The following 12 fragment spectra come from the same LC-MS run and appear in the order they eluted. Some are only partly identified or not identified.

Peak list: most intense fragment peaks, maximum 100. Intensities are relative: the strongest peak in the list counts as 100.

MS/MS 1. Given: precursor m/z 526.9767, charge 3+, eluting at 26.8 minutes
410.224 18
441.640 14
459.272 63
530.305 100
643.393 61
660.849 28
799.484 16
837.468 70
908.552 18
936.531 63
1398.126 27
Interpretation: LRPASPGTGVIAGGAVR
Confidence in the match: 90%
Runners-up: none found
PTMs: none | Backbone bonds with an ion: 5 of 16
Ion assignments: 459.272 is y5+; 530.305 is y6+; 643.393 is y7+; 799.484 is y9+; 837.468 is b9+; 936.531 is b10+

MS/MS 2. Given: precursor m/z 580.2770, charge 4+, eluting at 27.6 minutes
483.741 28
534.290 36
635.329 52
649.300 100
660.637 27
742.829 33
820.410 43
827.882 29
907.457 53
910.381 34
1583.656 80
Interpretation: TIASPGHGIMAMDESNATC[+57.0215]GK[+14.0157]R
Confidence in the match: 25%
Runners-up: TIASPGHGIMAMDESNATC[+57.0215]GKR[+14.0157] (10%)
These differ only in where the modification sits.
Ion assignments for the leading candidate: 534.290 is y4+; 635.329 is y5+; 649.300 is y18+++; 742.829 is y13++; 820.410 is y7+; 827.882 is y15++; 907.457 is y8+

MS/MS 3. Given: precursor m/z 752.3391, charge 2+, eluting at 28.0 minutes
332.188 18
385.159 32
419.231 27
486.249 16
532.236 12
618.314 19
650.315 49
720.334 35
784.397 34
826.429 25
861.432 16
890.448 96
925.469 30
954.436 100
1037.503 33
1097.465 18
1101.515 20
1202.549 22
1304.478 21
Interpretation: M[+15.9949]GPTFGAM[+31.9898]MISGQK
Confidence in the match: 25%
Runners-up: M[+15.9949]GPTFGAMM[+31.9898]ISGQK (15%)
These differ only in where the modification sits.
Ion assignments for the leading candidate: 332.188 is y3+; 385.159 is b4-H2O+; 419.231 is y4+; 650.315 is y12++; 720.334 is precursor-CH4SO++; 954.436 is y9+; 1101.515 is y10+; 1202.549 is y11+

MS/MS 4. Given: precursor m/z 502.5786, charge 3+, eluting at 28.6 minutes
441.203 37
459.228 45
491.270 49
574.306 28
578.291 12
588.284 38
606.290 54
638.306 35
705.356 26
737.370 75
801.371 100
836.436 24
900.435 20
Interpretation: KDNTFVYM[+15.9949]C[+71.0371]GLK
Confidence in the match: 40%
Runners-up: none found
Ion assignments: 441.203 is b4-H2O+; 459.228 is b4+; 491.270 is y4+; 574.306 is y5-CH4SO+; 588.284 is b5-H2O+; 606.290 is b5+; 638.306 is y5+; 705.356 is b6+; 737.370 is y6-CH4SO+; 801.371 is y6+; 836.436 is y7-CH4SO+; 900.435 is y7+

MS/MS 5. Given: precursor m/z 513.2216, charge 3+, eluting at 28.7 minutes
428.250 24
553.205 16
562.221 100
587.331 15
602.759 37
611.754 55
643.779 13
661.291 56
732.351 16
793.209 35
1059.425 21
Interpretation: unknown

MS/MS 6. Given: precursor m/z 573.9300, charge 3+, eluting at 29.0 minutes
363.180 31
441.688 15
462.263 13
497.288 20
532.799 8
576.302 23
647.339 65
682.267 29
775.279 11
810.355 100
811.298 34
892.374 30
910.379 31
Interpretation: DLKEGDEVYANVSEK with an aluminium ion in place of three protons (+23.958 Da) (unlocalised)
Confidence in the match: 90%
Runners-up: none found
From protein: NADPH-dependent alkenal/one oxidoreductase, chloroplastic (AOR, Q9ZUC1) | Protein positions: 157-171 | Protein's organism: Arabidopsis thaliana
Ion assignments: 462.263 is y4+; 576.302 is y5+; 647.339 is y6+; 682.267 is b6+; 892.374 is b8-H2O+; 910.379 is b8+

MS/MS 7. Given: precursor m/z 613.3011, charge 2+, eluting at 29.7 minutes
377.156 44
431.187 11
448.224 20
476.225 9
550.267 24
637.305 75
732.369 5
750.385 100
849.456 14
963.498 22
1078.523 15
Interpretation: FDNVLSGC[+71.0371]TAK
Confidence in the match: 70%
Runners-up: none found
Ion assignments: 476.225 is y4-NH3+; 550.267 is y5+; 637.305 is y6+; 732.369 is y7-H2O+; 750.385 is y7+; 849.456 is y8+; 963.498 is y9+; 1078.523 is y10+

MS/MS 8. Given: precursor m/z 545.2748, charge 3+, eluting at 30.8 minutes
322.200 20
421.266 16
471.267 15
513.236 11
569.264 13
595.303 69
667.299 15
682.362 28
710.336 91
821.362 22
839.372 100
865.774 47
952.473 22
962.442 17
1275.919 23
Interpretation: IKDNPNIEDC[+57.0215]VFR[+14.0157]
Confidence in the match: 30%
Runners-up: IKDNPNIED[+14.0157]C[+57.0215]VFR (5%)
These differ only in where the modification sits.
Ion assignments for the leading candidate: 471.267 is b4+; 569.264 is internal PNIED; 595.303 is y4+; 682.362 is b6+; 710.336 is y5+; 821.362 is y6-H2O+; 839.372 is y6+; 952.473 is y7+

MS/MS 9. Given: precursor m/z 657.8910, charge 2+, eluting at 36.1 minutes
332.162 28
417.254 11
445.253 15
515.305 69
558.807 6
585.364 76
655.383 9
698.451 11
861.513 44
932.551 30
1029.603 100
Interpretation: SVVPAYIPIVEK
Confidence in the match: 90%
Runners-up: none found
PTMs: none | Backbone bonds with an ion: 5 of 11
Ion assignments: 332.162 is internal PAY; 515.305 is y9++; 585.364 is y5+; 655.383 is internal PAYIPI; 698.451 is y6+; 861.513 is y7+; 932.551 is y8+; 1029.603 is y9+

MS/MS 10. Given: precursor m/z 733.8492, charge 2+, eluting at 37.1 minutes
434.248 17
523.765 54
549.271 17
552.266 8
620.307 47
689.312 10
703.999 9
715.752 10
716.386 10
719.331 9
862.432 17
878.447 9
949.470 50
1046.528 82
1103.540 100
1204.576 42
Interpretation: DFTGPSELADC[+71.0371]LK
Confidence in the match: 75%
Runners-up: none found
Ion assignments: 434.248 is y3+; 523.765 is y9++; 549.271 is y4+; 552.266 is y10++; 620.307 is y5+; 862.432 is y7+; 949.470 is y8+; 1046.528 is y9+; 1103.540 is y10+; 1204.576 is y11+

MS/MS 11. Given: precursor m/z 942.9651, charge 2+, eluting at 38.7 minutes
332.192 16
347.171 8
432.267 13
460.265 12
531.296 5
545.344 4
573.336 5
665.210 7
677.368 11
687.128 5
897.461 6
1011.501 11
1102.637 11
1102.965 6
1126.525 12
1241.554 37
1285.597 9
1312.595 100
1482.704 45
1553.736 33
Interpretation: AFIAGIADDNGYGW[+31.9898]AIAK
Confidence in the match: 35%
Runners-up: none found
Ion assignments: 432.267 is a5+; 460.265 is b5+; 677.368 is y6+; 897.461 is y8+; 1011.501 is y9+; 1126.525 is y10+; 1241.554 is y11+; 1312.595 is y12+; 1482.704 is y14+; 1553.736 is y15+

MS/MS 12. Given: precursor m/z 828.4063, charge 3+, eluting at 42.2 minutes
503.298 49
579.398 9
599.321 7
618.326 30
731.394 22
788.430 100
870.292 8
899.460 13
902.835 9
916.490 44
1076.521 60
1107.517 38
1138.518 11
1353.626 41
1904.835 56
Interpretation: GLVPLVGSYDESW[+3.9949]C[+57.0215]QGLDGLASR
Confidence in the match: 40%
Runners-up: none found
Ion assignments: 503.298 is y5+; 579.398 is b6+; 618.326 is y6+; 788.430 is y8+; 899.460 is y9-NH3+; 916.490 is y9+; 1076.521 is y10+; 1107.517 is y20++; 1353.626 is y12+; 1904.835 is y17+

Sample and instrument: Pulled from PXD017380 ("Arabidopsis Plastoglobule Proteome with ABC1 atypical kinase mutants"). organism=Arabidopsis thaliana. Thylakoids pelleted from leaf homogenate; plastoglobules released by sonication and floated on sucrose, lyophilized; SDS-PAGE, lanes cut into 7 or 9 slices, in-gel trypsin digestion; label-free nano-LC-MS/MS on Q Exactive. Sample conditions: strain: Col-0; time: 2.5 weeks growth; medium: soil, 16 hour photoperiod. Peptides were produced with trypsin as the protease. These spectra were measured on Q Exactive.